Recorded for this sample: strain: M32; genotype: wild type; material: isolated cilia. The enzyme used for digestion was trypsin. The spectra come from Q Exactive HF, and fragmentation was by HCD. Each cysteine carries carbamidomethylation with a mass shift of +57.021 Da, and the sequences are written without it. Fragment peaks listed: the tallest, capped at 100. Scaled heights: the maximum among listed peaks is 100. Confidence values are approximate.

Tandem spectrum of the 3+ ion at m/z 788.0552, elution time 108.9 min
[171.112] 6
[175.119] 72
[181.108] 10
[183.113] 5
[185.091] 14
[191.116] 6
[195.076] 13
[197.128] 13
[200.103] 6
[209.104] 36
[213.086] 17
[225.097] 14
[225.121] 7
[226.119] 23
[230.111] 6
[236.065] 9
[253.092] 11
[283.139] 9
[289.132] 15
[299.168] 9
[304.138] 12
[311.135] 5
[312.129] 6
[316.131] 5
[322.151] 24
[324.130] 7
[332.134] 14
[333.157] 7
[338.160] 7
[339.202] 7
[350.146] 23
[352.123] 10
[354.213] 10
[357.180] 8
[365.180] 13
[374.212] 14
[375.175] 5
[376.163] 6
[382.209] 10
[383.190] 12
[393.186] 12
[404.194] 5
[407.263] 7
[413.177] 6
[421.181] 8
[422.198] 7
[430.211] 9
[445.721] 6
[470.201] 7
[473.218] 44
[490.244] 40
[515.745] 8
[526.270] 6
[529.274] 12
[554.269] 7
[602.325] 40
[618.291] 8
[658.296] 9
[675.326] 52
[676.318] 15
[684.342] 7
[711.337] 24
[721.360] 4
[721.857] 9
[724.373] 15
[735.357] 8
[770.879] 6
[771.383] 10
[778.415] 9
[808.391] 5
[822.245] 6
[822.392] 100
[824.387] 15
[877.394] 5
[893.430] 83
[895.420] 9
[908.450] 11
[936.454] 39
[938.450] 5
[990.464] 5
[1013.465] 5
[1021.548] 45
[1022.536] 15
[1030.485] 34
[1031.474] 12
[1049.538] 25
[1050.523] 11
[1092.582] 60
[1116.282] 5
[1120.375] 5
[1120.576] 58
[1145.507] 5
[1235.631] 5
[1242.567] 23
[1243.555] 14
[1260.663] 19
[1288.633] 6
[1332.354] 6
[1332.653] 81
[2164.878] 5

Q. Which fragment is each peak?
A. y7 (822.392); y8 (893.430); b13 (1332.653); y1 (175.119); a11 (1092.582); b11 (1120.576); y6 (675.326); y4-NH3 (473.218); y4 (490.244); b9 (936.454); int HA (209.104); y9 (1030.485); b10 (1049.538); b7 (711.337); y11 (1242.567); int PDH (350.146); int PQ (226.119); int PD (213.086); y2-NH3 (289.132); int DH-CO (225.097); int PS (185.091); b4-H2O (365.180); a2 (197.128); y3 (393.186); b4 (383.190); a9 (908.450); int DH (253.092); int HA-CO (181.108); b15²⁺ isotope (771.383); y6-NH3 (658.296); int FGQP (430.211); int GQP (283.139); int APDH (421.181); b14²⁺ (735.357); y5 (618.291); y9²⁺ (515.745); b2 (225.121); b5-H2O (422.198); y6²⁺ (338.160); int FGQ (333.157); int DHA (324.130); int PQL (339.202); b15²⁺ (770.879); y3-NH3 (376.163); int LG (171.112); y10 (1145.507); y9-NH3 (1013.465); b8 (808.391); y18²⁺ (990.464); int PSM (316.131); int AFGQ (404.194); y3-H2O (375.175)

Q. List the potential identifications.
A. [Gln->pyro-Glu]-QLGTGDRPQLAPDHAFGQPSMR (0.99)